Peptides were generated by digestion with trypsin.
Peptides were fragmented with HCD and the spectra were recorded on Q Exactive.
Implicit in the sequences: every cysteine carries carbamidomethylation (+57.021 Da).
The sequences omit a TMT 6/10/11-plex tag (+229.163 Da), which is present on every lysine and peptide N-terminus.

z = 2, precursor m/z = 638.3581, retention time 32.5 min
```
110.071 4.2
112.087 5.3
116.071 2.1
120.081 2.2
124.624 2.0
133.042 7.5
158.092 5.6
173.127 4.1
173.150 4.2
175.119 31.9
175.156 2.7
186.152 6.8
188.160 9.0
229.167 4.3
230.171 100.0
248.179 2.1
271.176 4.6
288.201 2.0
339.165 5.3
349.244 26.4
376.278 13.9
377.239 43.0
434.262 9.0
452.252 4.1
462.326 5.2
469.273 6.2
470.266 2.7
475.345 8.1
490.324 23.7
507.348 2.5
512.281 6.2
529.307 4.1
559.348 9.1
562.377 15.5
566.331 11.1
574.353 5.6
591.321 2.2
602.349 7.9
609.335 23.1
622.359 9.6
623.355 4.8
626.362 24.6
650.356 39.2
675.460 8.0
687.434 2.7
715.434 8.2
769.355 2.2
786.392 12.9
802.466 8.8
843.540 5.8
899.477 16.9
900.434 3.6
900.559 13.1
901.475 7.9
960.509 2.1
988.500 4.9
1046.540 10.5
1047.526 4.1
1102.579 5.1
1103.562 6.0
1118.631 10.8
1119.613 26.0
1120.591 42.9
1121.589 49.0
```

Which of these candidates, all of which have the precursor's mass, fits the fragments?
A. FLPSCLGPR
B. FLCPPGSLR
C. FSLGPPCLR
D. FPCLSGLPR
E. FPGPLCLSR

Option B: FLCPPGSLR.

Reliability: 99%
Fragment ions: 112.087 (R-NH3 immonium), 120.081 (F immonium), 133.042 (C(cam) immonium), 158.092 (y1-NH3), 175.119 (y1), 230.171 (whole tag), 271.176 (y2-NH3), 288.201 (y2), 339.165 (PPGS internal), 349.244 (a1), 377.239 (b1), 452.252 (PPGSL internal), 462.326 (a2), 490.324 (b2), 512.281 (y5-NH3), 529.307 (y5), 609.335 (y6-NH3), 622.359 (a3), 626.362 (y6), 650.356 (b3), 786.392 (y7), 899.477 (y8), 901.475 (b6)
Probable second peptide in the scan: FGPALSVK [z=2] - 376.278 (y1), 434.262 (b2), 475.345 (y2), 562.377 (y3), 602.349 (b4), 675.460 (y4), 715.434 (b5), 802.466 (b6)